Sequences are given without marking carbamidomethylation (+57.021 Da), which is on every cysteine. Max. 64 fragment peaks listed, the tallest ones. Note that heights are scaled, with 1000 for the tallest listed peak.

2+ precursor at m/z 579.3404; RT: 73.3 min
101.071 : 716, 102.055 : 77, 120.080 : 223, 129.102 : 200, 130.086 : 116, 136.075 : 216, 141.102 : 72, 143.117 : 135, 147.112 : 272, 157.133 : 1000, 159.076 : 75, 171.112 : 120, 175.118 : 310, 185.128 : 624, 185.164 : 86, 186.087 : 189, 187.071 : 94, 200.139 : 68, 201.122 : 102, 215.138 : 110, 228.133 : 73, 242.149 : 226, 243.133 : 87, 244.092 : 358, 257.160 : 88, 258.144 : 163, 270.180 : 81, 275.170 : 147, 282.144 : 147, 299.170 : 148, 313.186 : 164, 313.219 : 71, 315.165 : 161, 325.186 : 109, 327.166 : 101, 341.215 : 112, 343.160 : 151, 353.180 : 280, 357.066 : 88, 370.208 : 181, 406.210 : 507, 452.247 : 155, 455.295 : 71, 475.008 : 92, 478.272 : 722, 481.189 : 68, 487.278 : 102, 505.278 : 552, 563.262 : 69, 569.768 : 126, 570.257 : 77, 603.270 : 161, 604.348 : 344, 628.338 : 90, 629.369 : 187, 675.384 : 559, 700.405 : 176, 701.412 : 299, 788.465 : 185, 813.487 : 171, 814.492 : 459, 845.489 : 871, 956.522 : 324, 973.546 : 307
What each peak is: 147.112: y(1) +K; 275.170: y(2) +Q; 406.210: y(3) +M; 505.278: y(4) +V; 604.348: y(5) +V; 675.384: y(6) +A; 788.465: y(7) +L; 845.489: y(8) +G; 973.546: y(9) +Q; 487.278: y(9)++; 185.128: b(2) +AL; 313.186: b(3) +Q; 370.208: b(4) +G; 129.102: y(1)-H2O; 130.086: y(1)-NH3; 257.160: y(2)-H2O; 258.144: y(2)-NH3; 956.522: y(9)-NH3; 353.180: b(4)-NH3; 157.133: a(2); 143.117: GL-CO internal; 171.112: GL internal; 186.087: QG internal; 242.149: LQ internal; 270.180: AVV internal; 299.170: LQG internal; 341.215: GLAV internal; 101.071: Imm-Q
Suggested sequence: ALQGLAVVMQK (prob. 0.99)
Modifications: none; Chemical formula: C51H92N14O14S; Calculated mass: 1156.6638 Da; Precursor error: +2.1 ppm; Stretches of unproven order: A1-L2
Probable second peptide in the scan: DAGVIAGLNVAR, 2+, precursor 578.33. Ions: 175.118: y(1); 187.071: b(2); 244.092: b(3); 343.160: b(4); 629.369: y(6); 700.405: y(7); 813.487: y(8)

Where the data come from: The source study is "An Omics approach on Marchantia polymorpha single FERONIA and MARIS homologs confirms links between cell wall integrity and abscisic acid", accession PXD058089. Taxon: Marchantia polymorpha. The sample: run type: fraction series; material: thallus with rhizoids; pooled conditions: Tak-1, Tak-2, Mpfer-1, Mpmri-1; extract: strong cation exchange fractionation; fraction: SCX fraction 5. Enzyme: trypsin. Run on Q Exactive Plus, fragmented with HCD.